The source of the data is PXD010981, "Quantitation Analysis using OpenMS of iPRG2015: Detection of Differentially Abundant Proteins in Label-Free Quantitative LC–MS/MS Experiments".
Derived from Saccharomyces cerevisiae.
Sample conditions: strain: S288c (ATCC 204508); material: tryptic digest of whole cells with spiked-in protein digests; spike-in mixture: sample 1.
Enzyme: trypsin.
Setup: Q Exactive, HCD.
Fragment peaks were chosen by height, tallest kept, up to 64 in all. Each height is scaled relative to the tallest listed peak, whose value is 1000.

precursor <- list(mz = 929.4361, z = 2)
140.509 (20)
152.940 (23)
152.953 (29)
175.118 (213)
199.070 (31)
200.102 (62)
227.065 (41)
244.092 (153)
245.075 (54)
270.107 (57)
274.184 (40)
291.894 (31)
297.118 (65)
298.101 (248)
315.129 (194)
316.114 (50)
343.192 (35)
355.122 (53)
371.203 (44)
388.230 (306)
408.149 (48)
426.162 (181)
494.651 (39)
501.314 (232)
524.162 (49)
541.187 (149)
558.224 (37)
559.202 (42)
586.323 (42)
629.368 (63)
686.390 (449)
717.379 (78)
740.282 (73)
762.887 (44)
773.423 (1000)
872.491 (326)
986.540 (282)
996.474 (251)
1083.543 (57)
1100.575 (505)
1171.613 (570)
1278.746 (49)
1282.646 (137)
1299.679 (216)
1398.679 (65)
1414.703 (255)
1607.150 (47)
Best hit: EDAQDQANNVSGQINVR
Confidence: 99%
Mods: none
Intensity explained: 85%
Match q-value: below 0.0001
Assigned peaks:
140.509 (20) (unassigned)
152.940 (23) (unassigned)
152.953 (29) (unassigned)
175.118 (213) (y1)
199.070 (31) (unassigned)
200.102 (62) (int(AQ))
227.065 (41) (b2-H2O)
244.092 (153) (int(QD))
245.075 (54) (b2)
270.107 (57) (unassigned)
274.184 (40) (y2)
291.894 (31) (unassigned)
297.118 (65) (unassigned)
298.101 (248) (b3-H2O)
315.129 (194) (int(DAQ))
316.114 (50) (b3)
343.192 (35) (unassigned)
355.122 (53) (unassigned)
371.203 (44) (y3-NH3)
388.230 (306) (y3)
408.149 (48) (unassigned)
426.162 (181) (b4-H2O)
494.651 (39) (unassigned)
501.314 (232) (y4)
524.162 (49) (unassigned)
541.187 (149) (b5-H2O)
558.224 (37) (unassigned)
559.202 (42) (b5)
586.323 (42) (unassigned)
629.368 (63) (y5)
686.390 (449) (y6)
717.379 (78) (unassigned)
740.282 (73) (b7-H2O)
762.887 (44) (y14-H2O++)
773.423 (1000) (y7)
872.491 (326) (y8)
986.540 (282) (y9)
996.474 (251) (unassigned)
1083.543 (57) (y10-NH3)
1100.575 (505) (y10)
1171.613 (570) (y11)
1278.746 (49) (unassigned)
1282.646 (137) (y12-NH3)
1299.679 (216) (y12)
1398.679 (65) (unassigned)
1414.703 (255) (y13)
1607.150 (47) (unassigned)